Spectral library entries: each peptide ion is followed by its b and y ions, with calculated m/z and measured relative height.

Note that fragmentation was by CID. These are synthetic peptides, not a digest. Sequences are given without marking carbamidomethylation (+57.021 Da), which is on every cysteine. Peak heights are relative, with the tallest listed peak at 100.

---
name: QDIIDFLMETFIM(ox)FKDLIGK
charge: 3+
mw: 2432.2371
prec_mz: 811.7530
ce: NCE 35
x: [924.986,1039.041,851.451,794.909,729.389,664.868,357.177,430.302,1153.097,614.344,967.528,820.493,545.329,470.261,484.268,1080.612,673.424,944.965,1105.523,585.288,244.093,317.218,732.356,1206.571,1002.478,1115.562,976.481,1059.020,845.440,1760.827,1466.724,1227.681,1457.771,1588.811,337.216,1353.640]
int: [100,90,61,55,20,18,10,8,7,6,6,6,5,5,4,3,3,3,3,3,3,2,2,2,2,1,1,1,1,1,1,1,1,1,1,1]
ann: ["y15++","y17++","y14++","y13++","y12++","y11++","b3","y4","y19++","y10++","y8","y7","y5","b4","y8++","y9","y6","b15++","b9","b5","b2","y3","b6","b10","b16++","b18++","b8","b17++","b7","b14","b12","y10","y12","y13","y6++","b11"]

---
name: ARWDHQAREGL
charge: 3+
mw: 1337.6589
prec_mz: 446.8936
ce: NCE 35
x: [397.688,545.304,333.659,405.714,673.363,529.252,666.311,604.289,337.185,474.267,433.207,511.257,414.225,556.268,228.146,189.123,318.166,132.102,463.228,273.156,634.318,265.130,794.369,810.422,1111.528]
int: [100,81,69,67,59,45,45,24,21,14,12,8,7,6,4,3,3,2,2,1,1,1,1,1,1]
ann: ["b6++","y5","b5++","y7++","y6","b4","b5","b10++","y6++","y4","b7++","b8++","b3","y9++","b2","y2","y3","y1","y8++","y5++","y10++","b4++","b6","y7","y9"]

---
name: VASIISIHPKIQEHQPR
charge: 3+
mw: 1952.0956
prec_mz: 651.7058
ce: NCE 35
x: [791.944,892.002,735.402,566.815,848.486,691.886,927.521,635.344,821.488,537.289,794.390,1132.622,371.229,841.473,666.332,258.145,454.241,484.313,272.172,777.444,918.541,907.474,571.345,518.288,400.230,1046.636,1035.569,580.364,708.914,269.148,684.429,523.821,889.999,397.699,1269.681,1159.720,411.248,1416.821,1287.778,1553.880]
int: [100,82,69,24,19,15,12,8,4,3,3,3,3,2,2,2,2,2,2,2,1,1,1,1,1,1,1,1,1,1,1,1,1,1,1,1,1,1,1,1]
ann: ["y13++","y15++","y12++","y9++","y14++","y11++","y16++","y10++","b8","y4","y6","y9","b4","b15++","y5","b3","y7++","b5","y2","b14++","b9","y7","b6","y8++","y3","b10","y8","b11++","b13++","y4++","b7","b10++","b16++","y6++","y10","b11","b8++","b13","b12","b14"]

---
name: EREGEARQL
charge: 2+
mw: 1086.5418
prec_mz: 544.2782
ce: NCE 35
x: [487.299,479.757,601.258,414.702,415.194,478.731,802.405,673.363,472.215,286.151,672.295,416.262,616.341,828.396,260.160,244.153,337.185,958.506,956.454,301.132,401.706]
int: [100,95,29,25,25,23,13,12,6,5,5,3,2,2,1,1,1,1,1,1,1]
ann: ["y4","y8++","b5","b7++","b3","b8++","y7","y6","b4","b2","b6","y3","y5","b7","y2","y4++","y6++","y8","b8","b5++","y7++"]

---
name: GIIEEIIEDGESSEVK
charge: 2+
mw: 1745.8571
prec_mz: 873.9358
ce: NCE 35
x: [979.421,850.379,768.450,1092.505,655.366,735.352,897.493,549.288,1198.584,1012.520,462.256,1600.759,1285.616,1205.590,788.883,542.282,845.425,678.330,1334.632,1069.541,375.224,1501.690,1372.648,732.341,413.239,1463.675,603.298,284.197,246.181,1576.759,490.214,425.693]
int: [100,78,75,72,55,51,42,41,35,30,28,26,25,24,18,17,16,15,15,13,11,11,7,6,5,5,3,2,2,2,1,1]
ann: ["y9","y8","b7","y10","b6","y7","b8","y5","b11","b9","y4","b15","b12","y11","y14++","b5","y15++","y6","y12","b10","y3","b14","b13","y13++","b4","y13","y11++","b3","y2","y14","y9++","y8++"]

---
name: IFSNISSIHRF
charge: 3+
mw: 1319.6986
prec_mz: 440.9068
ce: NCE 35
x: [530.780,604.315,261.160,578.317,166.086,322.187,373.701,430.243,459.246,348.192,330.185,746.394,659.362,575.319,230.127,487.264,286.669,572.330,462.235,500.267,662.351,749.383,859.478]
int: [100,35,12,7,6,3,2,2,2,1,1,1,1,1,1,1,1,1,1,1,1,1,1]
ann: ["y9++","y10++","b2","b10++","y1","y2","y6++","y7++","y3","b3","y5++","y6","y5","b5","y3++","y8++","y4++","y4","b4","b9++","b6","b7","y7"]

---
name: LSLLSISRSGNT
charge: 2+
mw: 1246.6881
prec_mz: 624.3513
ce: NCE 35
x: [821.411,564.822,534.263,734.379,870.541,524.293,934.495,427.292,314.207,1014.594,514.324,957.573,714.440,479.290,378.162,1047.579,567.809,201.123,1128.637,234.108,1134.611,411.209,291.130,627.408,435.774,311.151,621.295]
int: [100,62,47,43,42,27,25,21,18,15,14,14,9,8,8,7,5,3,3,3,1,1,1,1,1,1,1]
ann: ["y8","b11++","y5","y7","b8","y10++","y9","b4","b3","b10","b5","b9","b7","b9++","y4","y10","y11++","b2","b11","y2","y11","y8++","y3","b6","b8++","y6++","y6"]

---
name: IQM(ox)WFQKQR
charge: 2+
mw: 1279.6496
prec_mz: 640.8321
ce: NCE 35
x: [520.261,892.479,1039.514,706.399,584.290,559.331,431.272,242.150,303.178,389.185,1106.545,722.333,850.392,978.487,353.703,553.776,1167.573,489.747,280.169]
int: [100,76,65,59,41,39,34,33,24,17,12,10,9,5,2,1,1,1,1]
ann: ["y7++","y6","y7","y5","y8++","y4","y3","b2","y2","b3","b8","b5","b6","b7","y5++","b8++","y8","b7++","y4++"]

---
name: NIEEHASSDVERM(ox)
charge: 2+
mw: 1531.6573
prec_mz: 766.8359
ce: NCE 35
x: [839.356,910.393,684.313,1047.452,694.315,983.406,653.272,550.265,623.278,1176.495,524.230,486.219,709.814,752.324,1305.538,665.292,451.197,1211.517,781.348,1082.475,322.154,588.751,357.177,492.207,606.262,868.380,228.134,1367.619,391.177,420.182]
int: [100,98,70,70,68,62,59,48,42,30,30,30,30,27,19,18,18,16,15,14,13,12,11,9,8,5,4,3,1,1]
ann: ["y7","y8","b12++","y9","b6","b9","y11++","y4","b5","y10","y9++","b4","y12++","y6","y11","y5","y3","b11","b7","b10","y2","y10++","b3","b9++","b11++","b8","b2","b12","b7++","y7++"]